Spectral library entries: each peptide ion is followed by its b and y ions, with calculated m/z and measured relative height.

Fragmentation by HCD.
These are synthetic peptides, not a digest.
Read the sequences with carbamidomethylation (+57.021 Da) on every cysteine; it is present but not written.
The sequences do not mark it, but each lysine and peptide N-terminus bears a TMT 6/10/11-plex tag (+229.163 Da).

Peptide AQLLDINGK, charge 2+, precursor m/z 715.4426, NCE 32
301.207[375] = b1
376.276[375] = y1
429.266[375] = b2
433.297[375] = y2
542.350[375] = b3
547.340[375] = y3
655.434[250] = b4
660.424[749] = y4
770.461[999] = b5
775.451[500] = y5
883.545[250] = b6
888.535[375] = y6
1001.619[250] = y7
1129.678[250] = y8

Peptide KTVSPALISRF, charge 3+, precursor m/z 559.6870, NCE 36
166.086[95] = y1
294.218[190] = b1 2+
322.187[48] = y2
344.742[428] = b2 2+
394.276[523] = b3 2+
402.242[48] = y7 2+
409.219[95] = y3
437.792[571] = b4 2+
486.318[48] = b5 2+
521.837[999] = b6 2+
578.379[856] = b7 2+
587.428[95] = b1
634.921[143] = b8 2+
678.437[143] = b9 2+
706.425[143] = y6
787.544[48] = b3
803.477[523] = y7
874.576[95] = b4
890.509[428] = y8
989.578[95] = y9
1042.666[48] = b6
1090.625[143] = y10

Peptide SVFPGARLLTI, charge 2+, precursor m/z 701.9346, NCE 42
132.102[40] = y1
233.150[210] = y2
317.202[859] = b1
416.271[719] = b2
472.779[400] = b7 2+
494.303[20] = y9 2+
529.321[50] = b8 2+
563.339[999] = b3
585.863[80] = b9 2+
615.419[30] = y5
636.387[70] = b10 2+
660.392[20] = b4
686.456[20] = y6
717.413[210] = b5
743.477[30] = y7
788.450[130] = b6
840.530[320] = y8
987.599[160] = y9
1086.667[90] = y10

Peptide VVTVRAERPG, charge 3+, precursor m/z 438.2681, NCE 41
173.092[829] = y2
329.193[270] = y3
329.239[979] = b1
343.191[30] = y6 2+
392.766[130] = b5 2+
428.307[999] = b2
443.249[40] = y8 2+
458.236[180] = y4
492.806[310] = b7 2+
529.273[629] = y5
529.355[669] = b3
628.423[90] = b4
885.490[30] = y8

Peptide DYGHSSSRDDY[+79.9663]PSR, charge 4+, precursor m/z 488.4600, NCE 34
175.119[260] = y1
180.106[40] = y3 2+
262.151[30] = y2
345.197[320] = b1
351.674[270] = b4 2+
359.204[140] = y3
373.851[20] = b8 3+
395.190[60] = b5 2+
412.193[60] = b9 3+
450.535[130] = b10 3+
462.853[250] = y11 3+
494.698[20] = y7 2+
508.260[140] = b2
531.545[50] = b11 3+
536.214[110] = y13 3+
538.214[60] = y8 2+
565.282[809] = b3
581.730[280] = y9 2+
602.233[190] = y4
625.246[999] = y10 2+
693.775[40] = y11 2+
717.260[60] = y5
796.814[40] = b11 2+
832.287[30] = y6

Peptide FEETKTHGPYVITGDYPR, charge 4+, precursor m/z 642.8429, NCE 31
175.119[40] = y1
272.172[40] = y2
354.669[10] = y6 2+
377.239[10] = b1
435.235[350] = y3
444.583[110] = b7 3+
463.591[330] = b8 3+
495.942[100] = b9 3+
506.281[30] = b2
547.318[90] = b5 2+
550.296[999] = b10 3+
583.319[789] = b11 3+
590.803[50] = y10 2+
597.842[260] = b6 2+
607.283[430] = y5
621.014[210] = b12 3+
635.324[30] = b3
645.349[20] = y15 3+
654.696[50] = b13 3+
666.372[629] = b7 2+
687.844[10] = y12 2+
694.882[440] = b8 2+
708.331[979] = y6
712.046[120] = b15 3+
821.415[699] = y7
824.940[180] = b10 2+
874.475[260] = b11 2+
920.484[270] = y8
931.017[40] = b12 2+
1067.565[20] = b15 2+
1083.547[110] = y9
1180.600[80] = y10
1237.621[60] = y11

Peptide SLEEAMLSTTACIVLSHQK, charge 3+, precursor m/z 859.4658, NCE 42
317.202[160] = b1
321.200[160] = y3 2+
376.276[989] = y1
430.286[100] = b2
504.334[739] = y2
559.329[200] = b3
641.393[320] = y3
688.371[470] = b4
728.425[340] = y4
759.409[839] = b5
841.509[340] = y5
890.449[999] = b6
940.578[140] = y6
1003.533[380] = b7
1090.565[150] = b8

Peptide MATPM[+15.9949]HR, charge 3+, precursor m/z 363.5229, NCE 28
156.593[40] = y2 2+
175.119[210] = y1
278.637[300] = y4 2+
312.178[360] = y2
329.160[10] = y5 2+
361.211[330] = b1
432.248[999] = b2
459.213[180] = y3
533.295[450] = b3
556.266[290] = y4
777.384[10] = b5

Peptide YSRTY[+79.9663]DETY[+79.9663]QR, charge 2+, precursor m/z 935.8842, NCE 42
175.119[999] = y1
303.178[190] = y2
393.234[400] = b1
480.266[160] = b2
490.726[60] = b5 2+
546.207[170] = y3
548.239[240] = b6 2+
612.760[80] = b7 2+
636.367[180] = b3
647.255[270] = y4
663.284[40] = b8 2+
776.297[280] = y5
891.324[80] = y6
980.444[60] = b5
1095.471[240] = b6

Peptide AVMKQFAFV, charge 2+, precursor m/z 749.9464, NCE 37
265.155[80] = y2
301.207[360] = b1
400.276[280] = b2
444.791[200] = b4 2+
508.820[569] = b5 2+
531.316[180] = b3
582.354[889] = b6 2+
617.873[999] = b7 2+
691.407[370] = b8 2+
888.574[50] = b4
968.577[80] = y6
1016.633[30] = b5
1099.617[100] = y7
1163.701[20] = b6
1198.686[90] = y8

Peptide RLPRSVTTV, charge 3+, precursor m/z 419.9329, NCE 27
118.086[20] = y1
219.134[20] = y2
420.274[999] = b5 2+
520.332[10] = b7 2+
570.856[20] = b8 2+

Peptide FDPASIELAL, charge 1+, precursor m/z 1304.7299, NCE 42
377.239[250] = b1
492.266[999] = b2
589.318[70] = b3
660.355[110] = b4
747.387[120] = b5
860.472[20] = b6
989.514[30] = b7